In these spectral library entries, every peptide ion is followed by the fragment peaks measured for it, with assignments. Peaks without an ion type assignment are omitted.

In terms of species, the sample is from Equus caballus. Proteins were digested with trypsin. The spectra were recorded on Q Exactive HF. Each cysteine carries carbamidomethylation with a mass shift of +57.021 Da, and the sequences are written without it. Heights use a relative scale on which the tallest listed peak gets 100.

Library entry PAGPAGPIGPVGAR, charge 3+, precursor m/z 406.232
155.082 / 17 int(GP)
158.093 / 10 y_1-NH3
175.119 / 40 y_1
226.119 / 11 b_3
303.179 / 14 y_3
402.246 / 13 y_4
423.233 / 8 a_6
433.219 / 11 b_6-H2O
451.230 / 100 b_6
499.301 / 28 y_5
556.320 / 71 y_6
Probability correct: 99%